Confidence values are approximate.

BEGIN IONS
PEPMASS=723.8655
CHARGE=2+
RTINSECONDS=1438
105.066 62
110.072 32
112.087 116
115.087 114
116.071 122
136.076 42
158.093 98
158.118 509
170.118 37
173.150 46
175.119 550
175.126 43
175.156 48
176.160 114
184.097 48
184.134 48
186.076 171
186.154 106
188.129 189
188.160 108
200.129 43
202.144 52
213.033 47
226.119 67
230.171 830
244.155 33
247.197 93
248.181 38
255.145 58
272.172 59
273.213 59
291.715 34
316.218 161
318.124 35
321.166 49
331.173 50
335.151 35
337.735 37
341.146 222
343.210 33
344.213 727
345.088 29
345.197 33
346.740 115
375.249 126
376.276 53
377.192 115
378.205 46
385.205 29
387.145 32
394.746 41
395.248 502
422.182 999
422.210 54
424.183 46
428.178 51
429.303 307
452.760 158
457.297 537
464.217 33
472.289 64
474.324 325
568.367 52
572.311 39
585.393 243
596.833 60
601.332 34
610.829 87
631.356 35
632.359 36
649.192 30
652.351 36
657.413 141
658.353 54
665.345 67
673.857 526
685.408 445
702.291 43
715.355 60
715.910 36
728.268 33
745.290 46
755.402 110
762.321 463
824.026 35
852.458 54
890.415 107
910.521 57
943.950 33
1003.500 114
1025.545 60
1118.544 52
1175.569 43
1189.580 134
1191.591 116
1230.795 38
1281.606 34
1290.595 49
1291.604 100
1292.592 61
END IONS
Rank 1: [TMT6plex]-NLK[Succinyl]PQDSC[Carbamidomethyl]R
Estimated confidence: 0.90
Chemical formula: C56[13C]4H100N17[15N]O21S
Theoretical neutral mass: 1445.7136 Da
Intensity explained: 46%
Protein match: Obscurin (Obscn, A2AAJ9)
Residues: 5349-5357
Organism: Mus musculus
Observed mass: 1445.716 Da
Annotated peaks: 112.087: imm. R-NH3 | 158.093: y1-NH3 | 175.119: y1 | 230.171: intact tag | 316.218: a1 | 318.124: y2-NH3 | 335.151: y2 | 341.146: internal PQD | 344.213: b1 | 422.182: y3 | 428.178: internal PQDS | 429.303: a2 | 457.297: b2 | 657.413: a3 | 685.408: b3 | 715.355: precursor-NH3 2+ | 745.290: y6-NH3 | 762.321: y6 | 910.521: b5 | 1025.545: b6

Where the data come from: Species: Mus musculus. Recorded for this sample: strain: C57BL/6 background; material: tibialis anterior muscle; health: mixed: healthy and Duchenne muscular dystrophy models; time: 80 weeks of age; multiplexed genotypes: wild type, mdx, mdx52 (3 mice each); fraction: IEF fraction 38. Digestion protease: trypsin. The peptide ions were fragmented by HCD; the mass spectrometer was Q Exactive.